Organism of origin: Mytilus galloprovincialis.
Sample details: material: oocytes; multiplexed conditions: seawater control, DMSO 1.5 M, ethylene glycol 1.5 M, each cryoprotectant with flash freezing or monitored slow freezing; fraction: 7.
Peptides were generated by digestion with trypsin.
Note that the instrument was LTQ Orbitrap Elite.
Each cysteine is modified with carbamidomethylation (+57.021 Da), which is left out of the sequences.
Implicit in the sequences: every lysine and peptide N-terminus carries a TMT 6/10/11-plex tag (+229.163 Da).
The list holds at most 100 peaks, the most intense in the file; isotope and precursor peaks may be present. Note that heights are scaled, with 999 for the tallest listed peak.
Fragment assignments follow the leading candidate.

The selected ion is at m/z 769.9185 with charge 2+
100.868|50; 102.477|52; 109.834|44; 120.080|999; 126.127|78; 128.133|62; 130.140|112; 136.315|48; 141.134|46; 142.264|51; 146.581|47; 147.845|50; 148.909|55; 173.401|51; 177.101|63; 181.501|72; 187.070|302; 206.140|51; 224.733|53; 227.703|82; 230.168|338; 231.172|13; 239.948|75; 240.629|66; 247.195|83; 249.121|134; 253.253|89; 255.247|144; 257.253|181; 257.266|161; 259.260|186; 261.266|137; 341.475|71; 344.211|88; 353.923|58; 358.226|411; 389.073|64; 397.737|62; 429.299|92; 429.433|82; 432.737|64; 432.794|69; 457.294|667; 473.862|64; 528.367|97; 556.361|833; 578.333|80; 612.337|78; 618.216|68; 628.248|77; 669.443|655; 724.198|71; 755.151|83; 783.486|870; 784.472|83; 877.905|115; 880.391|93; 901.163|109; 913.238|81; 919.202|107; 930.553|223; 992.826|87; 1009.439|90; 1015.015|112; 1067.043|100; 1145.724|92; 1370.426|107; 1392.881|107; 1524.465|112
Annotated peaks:
358.23,b(1)
457.29,b(2)
556.36,b(3)
669.44,b(4)
783.49,b(5)
930.55,b(6)
187.07,y(2)-H2O
429.30,a(2)
528.37,a(3)
120.08,Imm-F
230.17,tag ion
126.13,tag reporter
128.13,tag reporter
130.14,tag reporter
231.17,tag ion 13C
Best hit: QVVLNFLSGFEG (confidence 0.98)
Modified residues: only the fixed ones; Mass error: -7.7 ppm; Intensity explained: 56%; Bond coverage: 6 of 11; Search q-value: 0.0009; Source protein: ATP synthase subunit alpha (MGAL_10B056553, A0A8B6CRC1); Neutral mass: 1537.822 Da